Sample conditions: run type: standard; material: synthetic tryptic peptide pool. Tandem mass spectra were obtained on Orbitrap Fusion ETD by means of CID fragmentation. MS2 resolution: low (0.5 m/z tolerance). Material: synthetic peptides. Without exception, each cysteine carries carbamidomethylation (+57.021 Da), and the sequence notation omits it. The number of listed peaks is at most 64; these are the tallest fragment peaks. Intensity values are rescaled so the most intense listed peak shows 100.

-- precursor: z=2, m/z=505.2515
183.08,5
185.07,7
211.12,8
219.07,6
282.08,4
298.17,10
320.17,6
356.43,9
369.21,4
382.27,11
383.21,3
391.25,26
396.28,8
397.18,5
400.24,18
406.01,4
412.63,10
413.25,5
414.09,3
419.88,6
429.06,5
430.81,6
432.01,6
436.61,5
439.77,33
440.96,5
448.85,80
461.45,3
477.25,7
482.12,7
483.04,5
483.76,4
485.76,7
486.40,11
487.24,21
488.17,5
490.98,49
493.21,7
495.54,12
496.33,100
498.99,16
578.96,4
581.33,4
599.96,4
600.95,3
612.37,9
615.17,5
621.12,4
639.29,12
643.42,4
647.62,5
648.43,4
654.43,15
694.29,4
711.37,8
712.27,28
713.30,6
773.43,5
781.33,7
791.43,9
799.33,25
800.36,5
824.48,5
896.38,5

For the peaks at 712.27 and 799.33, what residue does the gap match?
The match is serine (S): gap 87.06, residue mass 87.03.

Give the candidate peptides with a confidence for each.
LPSPDSGHSL (0.99)

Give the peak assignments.
183.08 = a2 | 211.12 = b2 | 219.07 = y2 | 298.17 = b3 | 391.25 = y8-H2O++ | 396.28 = b8++ | 400.24 = y8++ | 413.25 = y4 | 439.77 = b9++ or y9-H2O++ | 448.85 = y9++ | 496.33 = precursor-H2O++ | 615.17 = y6 | 654.43 = b7 | 694.29 = y7-H2O | 712.27 = y7 | 713.30 = y7 iso1 | 773.43 = b8-H2O | 781.33 = y8-H2O | 791.43 = b8 | 799.33 = y8 | 800.36 = y8 iso1 | 896.38 = y9

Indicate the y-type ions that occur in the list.
y2, y4, y6, y7, y8 and y9.

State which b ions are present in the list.
b2, b3, b7 and b8.

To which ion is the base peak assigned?
Identity of m/z 496.33: precursor-H2O++ - the whole peptide after loss of water.

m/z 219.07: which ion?
For m/z 219.07, the assignment is y2: the last 2 residues (SL), charge 1+.